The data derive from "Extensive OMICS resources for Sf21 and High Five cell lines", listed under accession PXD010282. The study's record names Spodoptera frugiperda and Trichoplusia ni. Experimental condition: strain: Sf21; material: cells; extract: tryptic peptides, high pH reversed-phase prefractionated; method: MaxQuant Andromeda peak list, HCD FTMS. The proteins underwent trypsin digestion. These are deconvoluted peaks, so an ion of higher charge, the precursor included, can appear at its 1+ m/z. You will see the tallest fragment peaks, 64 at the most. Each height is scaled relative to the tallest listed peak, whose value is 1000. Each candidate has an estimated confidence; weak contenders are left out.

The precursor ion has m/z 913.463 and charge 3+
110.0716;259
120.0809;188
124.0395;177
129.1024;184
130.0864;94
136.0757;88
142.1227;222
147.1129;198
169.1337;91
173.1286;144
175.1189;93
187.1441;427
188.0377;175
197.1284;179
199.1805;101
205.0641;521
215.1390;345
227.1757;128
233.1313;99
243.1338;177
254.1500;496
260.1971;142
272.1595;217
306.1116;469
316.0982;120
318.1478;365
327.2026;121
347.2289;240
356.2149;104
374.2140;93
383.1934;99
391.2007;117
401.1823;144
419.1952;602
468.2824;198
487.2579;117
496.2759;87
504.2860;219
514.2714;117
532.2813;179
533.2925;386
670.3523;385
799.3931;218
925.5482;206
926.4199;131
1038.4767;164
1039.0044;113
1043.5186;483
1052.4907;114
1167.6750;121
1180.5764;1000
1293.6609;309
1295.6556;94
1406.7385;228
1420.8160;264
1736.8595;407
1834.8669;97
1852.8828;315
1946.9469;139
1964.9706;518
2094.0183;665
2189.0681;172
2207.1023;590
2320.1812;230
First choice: ITGM(+15.99)LLEIDNSELLHMLEHGESLK, confident
Explained intensity: 79%
Backbone bonds with an ion: 17 of 23
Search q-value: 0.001
Annotation: 110.0716: immonium H, 129.1024: y1-H2O, 130.0864: y1-NH3, 147.1129: y1, 187.1441: a2, 197.1284: b2-H2O, 199.1805: LL-CO internal, 205.0641: GM(+15.99) internal, 215.1390: b2, 227.1757: LL internal, 243.1338: LE internal, 254.1500: b3-H2O, 260.1971: y2, 272.1595: b3, 306.1116: TGM(+15.99) internal, 318.1478: GM(+15.99)L internal, 347.2289: y3, 356.2149: LLE internal, 391.2007: a4, 401.1823: b4-H2O, 419.1952: b4, 468.2824: b5-CH4SO, 504.2860: a5, 514.2714: b5-H2O, 532.2813: b5, 533.2925: y5, 670.3523: y6, 799.3931: y7, 1039.0044: y18-NH3++, 1043.5186: y9, 1180.5764: y10, 1293.6609: y11, 1406.7385: y12, 1736.8595: y15, 1834.8669: y16-NH3, 1946.9469: y17-H2O, 1964.9706: y17, 2094.0183: y18, 2189.0681: b19-NH3, 2207.1023: y19, 2320.1812: y20